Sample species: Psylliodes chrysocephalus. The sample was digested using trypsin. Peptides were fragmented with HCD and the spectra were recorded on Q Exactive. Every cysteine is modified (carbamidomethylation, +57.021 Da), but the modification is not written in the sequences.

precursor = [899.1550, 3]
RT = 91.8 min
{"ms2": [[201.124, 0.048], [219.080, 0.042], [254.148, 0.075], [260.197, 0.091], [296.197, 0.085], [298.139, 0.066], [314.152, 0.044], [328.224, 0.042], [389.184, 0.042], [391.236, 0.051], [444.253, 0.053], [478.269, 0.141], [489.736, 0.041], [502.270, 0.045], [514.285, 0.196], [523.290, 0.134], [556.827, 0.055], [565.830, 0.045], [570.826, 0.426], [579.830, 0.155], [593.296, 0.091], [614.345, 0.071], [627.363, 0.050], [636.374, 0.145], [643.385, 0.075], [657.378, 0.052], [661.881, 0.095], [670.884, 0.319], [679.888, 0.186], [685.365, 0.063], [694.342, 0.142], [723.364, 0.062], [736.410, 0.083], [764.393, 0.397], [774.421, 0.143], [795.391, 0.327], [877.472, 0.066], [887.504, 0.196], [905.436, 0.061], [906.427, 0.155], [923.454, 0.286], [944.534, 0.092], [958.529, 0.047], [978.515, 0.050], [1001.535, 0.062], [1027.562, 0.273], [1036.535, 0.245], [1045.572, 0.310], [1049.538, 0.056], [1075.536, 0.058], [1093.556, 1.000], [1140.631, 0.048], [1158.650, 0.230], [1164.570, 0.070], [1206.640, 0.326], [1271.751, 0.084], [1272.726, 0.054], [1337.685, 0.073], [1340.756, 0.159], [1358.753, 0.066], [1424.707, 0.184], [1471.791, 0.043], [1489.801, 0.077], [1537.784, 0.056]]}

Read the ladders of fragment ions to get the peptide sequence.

Precursor record: m/z 899.1550 | charge 3+ | neutral mass 2694.443 Da.

We read the y series from the C-terminus, starting from water plus a proton (19.018):
y2 260.197: +241.179 = a gap that may be K + L/I (this step gives no order)
y3 391.236: +131.039 = M
y4 478.269: +87.033 = S
y5 593.296: +115.027 = D
y6 694.342: +101.046 = T
y7 795.391: +101.049 = T
y8 923.454: +128.063 = Q
y9 1036.535: +113.081 = L/I
y10 1093.556: +57.021 = G
y11 1206.640: +113.084 = L/I
y12 1337.685: +131.045 = M
y13 1424.707: +87.022 = S
y14 1537.784: +113.077 = L/I
What is left from the last y ion to MH+: 1157.67 = residues left unassigned

b series, N-terminal residue first, counted from a proton (1.007):
b? 643.385: +642.378 = residues left unassigned
b? 774.421: +131.036 = M
b? 887.504: +113.083 = L/I
b? 944.534: +57.030 = G
b? 1045.572: +101.038 = T
b? 1158.650: +113.078 = L/I
b? 1271.751: +113.101 = L/I

Partial sequence: [gap 642.378]MLGTLLSMLGLQTTDSM[gap 241.179]. Any L could be I.

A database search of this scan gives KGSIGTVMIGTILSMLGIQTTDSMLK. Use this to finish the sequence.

KGSIGTV weighs 642.370, for the gap of 642.378.
LK weighs 241.179, for the gap of 241.179.
Total: 2694.437 Da calculated, 2694.443 Da from the precursor.

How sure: firm
Labelled peaks: y2 at 260.197 | y3 at 391.236 | y4 at 478.269 | y5 at 593.296 | y6 at 694.342 | y7 at 795.391 | y8 at 923.454 | y9 at 1036.535 | y10 at 1093.556 | y11 at 1206.640 | y12 at 1337.685 | y13 at 1424.707 | y14 at 1537.784 | b7 at 643.385 | b8 at 774.421 | b9 at 887.504 | b9^2+ at 444.253 | b10 at 944.534 | b11 at 1045.572 | b11^2+ at 523.290 | b12 at 1158.650 | b12^2+ at 579.830 | b13 at 1271.751 | b13^2+ at 636.374 | b14 at 1358.753 | b14^2+ at 679.888 | b15 at 1489.801 | y8-H2O at 905.436 | y8-NH3 at 906.427 | y10-H2O at 1075.536 | b11-H2O at 1027.562 | b11-H2O^2+ at 514.285 | b12-H2O at 1140.631 | b12-H2O^2+ at 570.826 | b13-H2O^2+ at 627.363 | b14-H2O at 1340.756 | b14-H2O^2+ at 670.884 | b15-H2O at 1471.791 | b15-H2O^2+ at 736.410 | internal-SI at 201.124 | internal-SM at 219.080 | internal-TIL at 328.224 | internal-GTVM at 389.184